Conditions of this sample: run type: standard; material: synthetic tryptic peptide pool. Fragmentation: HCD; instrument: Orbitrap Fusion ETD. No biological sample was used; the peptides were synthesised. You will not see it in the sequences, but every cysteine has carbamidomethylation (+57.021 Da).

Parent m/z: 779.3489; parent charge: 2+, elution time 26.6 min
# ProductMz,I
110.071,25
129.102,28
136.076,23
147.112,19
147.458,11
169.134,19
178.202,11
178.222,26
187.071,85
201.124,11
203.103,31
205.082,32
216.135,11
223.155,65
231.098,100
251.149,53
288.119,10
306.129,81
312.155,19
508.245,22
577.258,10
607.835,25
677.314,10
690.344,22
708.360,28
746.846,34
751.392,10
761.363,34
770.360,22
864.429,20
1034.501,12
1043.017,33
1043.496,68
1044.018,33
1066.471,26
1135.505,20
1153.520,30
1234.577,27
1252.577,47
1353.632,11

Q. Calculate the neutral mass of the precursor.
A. Mass (neutral) 1556.683 Da, computed as (m/z − 1.00728) × 2.

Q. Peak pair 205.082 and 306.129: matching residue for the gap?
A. A difference of 101.047 is observed; it matches threonine (T), residue mass 101.048.

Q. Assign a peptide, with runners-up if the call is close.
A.
1) SKEYSIAGDDSVTEG: 99%

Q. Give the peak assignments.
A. {"205.082": "y2", "306.129": "y3", "216.135": "b2", "508.245": "b4", "708.360": "b6", "1066.471": "b10", "1153.520": "b11", "577.258": "b11++", "1252.577": "b12", "1353.632": "b13", "677.314": "b13++", "187.071": "y2-H2O", "288.119": "y3-H2O", "690.344": "b6-H2O", "1135.505": "b11-H2O", "1234.577": "b12-H2O", "770.360": "precursor-H2O++", "201.124": "int. SI", "203.103": "int. TE-CO", "231.098": "int. TE", "136.076": "imm(Y)"}

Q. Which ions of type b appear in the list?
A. b2, b4, b6, b10, b11, b12 and b13.

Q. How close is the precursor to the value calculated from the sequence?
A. Since the calculated m/z is 779.3494, the error works out to -0.6 ppm.

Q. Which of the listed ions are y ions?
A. y2 and y3.